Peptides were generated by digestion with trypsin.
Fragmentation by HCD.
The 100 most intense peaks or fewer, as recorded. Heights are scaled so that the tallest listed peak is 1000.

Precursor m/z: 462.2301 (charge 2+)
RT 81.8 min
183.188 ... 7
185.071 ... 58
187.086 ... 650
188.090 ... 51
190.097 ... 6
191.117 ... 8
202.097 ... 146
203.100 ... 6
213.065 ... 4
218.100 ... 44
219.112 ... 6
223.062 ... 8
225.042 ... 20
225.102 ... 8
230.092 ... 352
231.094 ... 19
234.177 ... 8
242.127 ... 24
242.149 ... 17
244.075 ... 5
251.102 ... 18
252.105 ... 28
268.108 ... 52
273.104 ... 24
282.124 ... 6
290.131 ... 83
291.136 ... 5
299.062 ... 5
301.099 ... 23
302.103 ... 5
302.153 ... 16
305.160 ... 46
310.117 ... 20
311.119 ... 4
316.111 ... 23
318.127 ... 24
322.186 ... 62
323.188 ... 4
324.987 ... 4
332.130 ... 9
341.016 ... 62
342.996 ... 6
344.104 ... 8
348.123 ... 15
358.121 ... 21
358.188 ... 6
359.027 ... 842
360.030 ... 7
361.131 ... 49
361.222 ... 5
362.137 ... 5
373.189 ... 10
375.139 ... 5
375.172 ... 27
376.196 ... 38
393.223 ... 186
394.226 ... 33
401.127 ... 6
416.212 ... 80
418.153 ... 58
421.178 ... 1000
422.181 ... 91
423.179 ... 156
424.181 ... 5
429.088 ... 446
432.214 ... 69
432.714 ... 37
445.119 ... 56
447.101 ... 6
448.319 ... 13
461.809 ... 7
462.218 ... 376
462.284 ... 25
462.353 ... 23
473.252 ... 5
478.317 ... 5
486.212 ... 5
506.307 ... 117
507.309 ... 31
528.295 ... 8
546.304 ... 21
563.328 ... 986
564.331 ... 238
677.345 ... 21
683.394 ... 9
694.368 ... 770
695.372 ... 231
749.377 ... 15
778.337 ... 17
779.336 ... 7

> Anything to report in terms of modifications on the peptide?
Yep: carbamylation on the N-terminus.

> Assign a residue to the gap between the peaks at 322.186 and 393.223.
Observed difference: 71.037. Matching residue: alanine (A). Residue mass: 71.037.

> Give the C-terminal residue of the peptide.
Arginine, R.

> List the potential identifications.
[Carbamyl]-WMGIAFR (prob. 0.99)

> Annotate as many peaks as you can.
int. AF-CO	191.117
a1	202.097
a1+i	203.100
int. AF	219.112
b1	230.092
b1+i	231.094
int. GIA	242.149
int. MGI	302.153
y2-NH3	305.160
y2	322.186
y2+i	323.188
b2	361.131
b2+i	362.137
int. MGIA	373.189
y3-NH3	376.196
y3	393.223
y3+i	394.226
b3	418.153
y4	506.307
y4+i	507.309
y5-NH3	546.304
y5	563.328
y5+i	564.331
y6-NH3	677.345
y6	694.368
y6+i	695.372

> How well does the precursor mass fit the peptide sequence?
Taking 462.2314 as the calculated m/z, the error equals -2.9 ppm.

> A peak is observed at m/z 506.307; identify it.
The ion at m/z 506.307 is y4, corresponding to the last 4 residues (IAFR), charge 1+.

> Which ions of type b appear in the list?
b1, b2 and b3.

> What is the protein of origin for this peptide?
Heterogeneous nuclear ribonucleoprotein U-like protein 1 (HNRNPUL1, Q9BUJ2), residues 351 to 357.